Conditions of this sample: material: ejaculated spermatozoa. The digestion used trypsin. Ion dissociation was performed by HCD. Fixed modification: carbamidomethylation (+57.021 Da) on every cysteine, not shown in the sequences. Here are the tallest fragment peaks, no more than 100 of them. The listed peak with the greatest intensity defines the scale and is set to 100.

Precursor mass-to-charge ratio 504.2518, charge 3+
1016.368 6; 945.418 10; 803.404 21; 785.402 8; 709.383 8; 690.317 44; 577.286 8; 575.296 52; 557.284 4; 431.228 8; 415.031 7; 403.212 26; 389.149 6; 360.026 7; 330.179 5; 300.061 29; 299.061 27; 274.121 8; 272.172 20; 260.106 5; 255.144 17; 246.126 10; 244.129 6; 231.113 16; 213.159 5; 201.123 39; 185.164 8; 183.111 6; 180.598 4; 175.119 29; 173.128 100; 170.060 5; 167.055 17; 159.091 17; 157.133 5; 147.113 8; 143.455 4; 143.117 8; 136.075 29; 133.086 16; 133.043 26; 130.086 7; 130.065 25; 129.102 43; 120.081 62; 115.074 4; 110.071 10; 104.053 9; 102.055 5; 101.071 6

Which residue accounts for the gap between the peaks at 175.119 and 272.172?
The spacing comes out at 97.053. That corresponds to proline (P), residue mass 97.053.

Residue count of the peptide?
Residue count: 13.

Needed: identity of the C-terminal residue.
R, that is, arginine.

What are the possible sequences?
1) SIFTVCLDATMPR [near certain, 99%]

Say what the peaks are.
a2 = 173.13, immonium F = 120.08, y5 = 575.30, y6 = 690.32, b2 = 201.12, y1 = 175.12, immonium C(cam) = 133.04, y3 = 403.21, y7 = 803.40, y2 = 272.17, y2-NH3 = 255.14, y8-H2O = 945.42, internal CL-CO = 246.13, immonium M = 104.05, b4-H2O = 431.23, internal CL = 274.12, y7-H2O = 785.40, b2-H2O = 183.11, internal CLD = 389.15, b3-H2O = 330.18, internal VC = 260.11, y5-H2O = 557.28

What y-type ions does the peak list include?
y1, y2, y3, y5, y6 and y7.